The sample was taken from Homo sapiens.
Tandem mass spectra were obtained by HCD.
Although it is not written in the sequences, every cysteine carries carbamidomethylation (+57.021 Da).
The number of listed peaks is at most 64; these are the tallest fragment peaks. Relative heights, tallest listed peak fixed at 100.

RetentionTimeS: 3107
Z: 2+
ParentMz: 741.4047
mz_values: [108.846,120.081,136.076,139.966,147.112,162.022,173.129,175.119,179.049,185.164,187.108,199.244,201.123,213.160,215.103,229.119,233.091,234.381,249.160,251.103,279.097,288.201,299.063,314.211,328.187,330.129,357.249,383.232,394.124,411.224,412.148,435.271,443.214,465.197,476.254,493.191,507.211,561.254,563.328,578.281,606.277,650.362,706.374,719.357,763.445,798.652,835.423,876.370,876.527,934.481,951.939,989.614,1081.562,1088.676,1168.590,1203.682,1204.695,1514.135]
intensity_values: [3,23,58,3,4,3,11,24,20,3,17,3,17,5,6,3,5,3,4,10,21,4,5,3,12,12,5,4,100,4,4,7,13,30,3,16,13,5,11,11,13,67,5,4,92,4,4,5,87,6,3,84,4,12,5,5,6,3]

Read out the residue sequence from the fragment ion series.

The precursor's neutral mass is 1480.795 Da, given m/z 741.4047 and charge 2+.

y ladder as read from the C-terminus, with water plus a proton (19.018) as the base:
y1 175.119: +156.101 = R
y2 288.201: +113.082 = L/I
y3 435.271: +147.070 = F
y4 563.328: +128.057 = Q
y5 650.362: +87.034 = S
y6 763.445: +113.083 = L/I
y7 876.527: +113.082 = L/I
y8 989.614: +113.087 = L/I
y9 1088.676: +99.062 = V
Spacing between the final y ion and MH+: 393.13 = a gap, left open

b series from the N-terminal end, starting value H+ (1.007):
b2 279.097: +278.090 = a gap that could be D + Y, or F + M, or M + M(+15.99)
b3 394.124: +115.027 = D
b4 493.191: +99.067 = V
b5 606.277: +113.086 = L/I
b6 719.357: +113.080 = L/I

What the steps support is (278.090 Da)DVLLLSQFLR; they leave the rest open. Each L may be isoleucine.

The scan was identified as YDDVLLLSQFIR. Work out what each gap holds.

- YD: calculated 278.090, observed 278.090
The whole peptide comes to 1480.793 Da, against 1480.795 measured.

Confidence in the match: high
Peak assignments: imm(F) (120.081), imm(Y) (136.076), int(LS-28) (173.129), y1 (175.119), int(VL-28) (185.164), int(DV-28) (187.108), int(LS) (201.123), int(VL) (213.160), int(DV) (215.103), a2 (251.103), b2 (279.097), y2 (288.201), int(DVL) (328.187), int(DDV) (330.129), b3 (394.124), y3 (435.271), int(DDVL) (443.214), a4 (465.197), b4 (493.191), y4 (563.328), a5 (578.281), b5 (606.277), y5 (650.362), b6 (719.357), y6 (763.445), y7 (876.527), y8 (989.614), y9 (1088.676)